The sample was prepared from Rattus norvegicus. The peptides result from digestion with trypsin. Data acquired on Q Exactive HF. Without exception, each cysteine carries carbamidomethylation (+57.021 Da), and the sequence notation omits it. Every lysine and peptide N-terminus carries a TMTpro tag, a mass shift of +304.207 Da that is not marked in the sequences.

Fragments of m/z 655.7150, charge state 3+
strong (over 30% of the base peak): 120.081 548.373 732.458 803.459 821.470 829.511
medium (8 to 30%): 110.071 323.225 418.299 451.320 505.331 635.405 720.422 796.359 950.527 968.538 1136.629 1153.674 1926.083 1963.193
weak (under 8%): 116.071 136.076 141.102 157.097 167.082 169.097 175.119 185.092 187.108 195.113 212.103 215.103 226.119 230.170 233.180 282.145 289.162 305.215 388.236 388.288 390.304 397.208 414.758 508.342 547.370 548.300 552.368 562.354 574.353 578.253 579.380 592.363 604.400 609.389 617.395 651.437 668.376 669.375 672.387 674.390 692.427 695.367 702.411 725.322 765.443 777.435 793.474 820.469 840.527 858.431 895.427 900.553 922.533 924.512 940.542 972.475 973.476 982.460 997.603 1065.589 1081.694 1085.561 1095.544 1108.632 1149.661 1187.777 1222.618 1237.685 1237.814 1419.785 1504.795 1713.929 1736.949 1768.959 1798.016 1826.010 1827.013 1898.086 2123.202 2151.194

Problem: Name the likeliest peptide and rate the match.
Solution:
#1 ISSQTFPAPPSPK (99%)

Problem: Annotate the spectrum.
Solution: [(120.081, "F immonium"), (141.102, "internal PA-28"), (157.097, "internal PS-28"), (167.082, "internal PS-18"), (169.097, "internal PA"), (185.092, "internal PS"), (195.113, "internal PP"), (282.145, "internal PPS"), (305.215, "whole tag"), (390.304, "a1"), (418.299, "b1"), (451.320, "y1"), (505.331, "b2"), (548.373, "y2"), (574.353, "b3-18"), (592.363, "b3"), (617.395, "y3-18"), (635.405, "y3"), (692.427, "a4"), (702.411, "b4-18"), (720.422, "b4"), (732.458, "y4"), (793.474, "a5"), (803.459, "b5-18"), (821.470, "b5"), (829.511, "y5"), (900.553, "y6"), (940.542, "a6"), (950.527, "b6-18"), (968.538, "b6"), (997.603, "y7"), (1065.589, "b7"), (1108.632, "a8"), (1136.629, "b8")]

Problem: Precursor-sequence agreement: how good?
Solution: The m/z calculates to 655.7149, so the error is +0.2 ppm.

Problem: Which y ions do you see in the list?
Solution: y1, y2, y3, y4, y5, y6 and y7.

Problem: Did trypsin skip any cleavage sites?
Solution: Missed sites: 0.

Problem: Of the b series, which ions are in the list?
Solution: b1, b2, b3, b4, b5, b6, b7 and b8.